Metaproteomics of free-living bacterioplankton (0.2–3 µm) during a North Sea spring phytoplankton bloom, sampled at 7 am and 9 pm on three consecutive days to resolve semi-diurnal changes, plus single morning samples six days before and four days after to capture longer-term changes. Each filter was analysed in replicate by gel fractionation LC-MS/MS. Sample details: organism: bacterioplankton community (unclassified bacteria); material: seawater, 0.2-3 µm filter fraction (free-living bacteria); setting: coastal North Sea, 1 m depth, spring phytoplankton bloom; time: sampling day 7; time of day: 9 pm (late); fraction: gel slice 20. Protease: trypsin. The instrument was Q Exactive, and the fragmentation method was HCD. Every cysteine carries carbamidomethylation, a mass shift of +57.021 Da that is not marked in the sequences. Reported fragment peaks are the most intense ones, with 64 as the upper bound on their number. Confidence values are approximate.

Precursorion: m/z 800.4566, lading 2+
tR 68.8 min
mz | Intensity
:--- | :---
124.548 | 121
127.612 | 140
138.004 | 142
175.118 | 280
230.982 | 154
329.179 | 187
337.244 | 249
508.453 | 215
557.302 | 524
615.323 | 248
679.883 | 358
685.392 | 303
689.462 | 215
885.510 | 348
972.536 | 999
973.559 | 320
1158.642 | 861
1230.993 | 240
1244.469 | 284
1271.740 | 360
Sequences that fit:
1. AAVSLSVSTVKPLGDR: confident, 99%
Mods: none
Elemental formula: C69H122N20O23
Calculated mass: 1598.8992 Da
Cleavages seen: 8 of 15
Measured neutral mass: 1598.899 Da
Order taken from the database: A1-V3, S6-V7, T9-V10, P12-D15
Fragment annotation: {"y1": 175.118, "b4": 329.179, "y5": 557.302, "y13²⁺": 679.883, "y6": 685.392, "y8": 885.510, "y9": 972.536, "y11": 1158.642, "y12": 1271.740}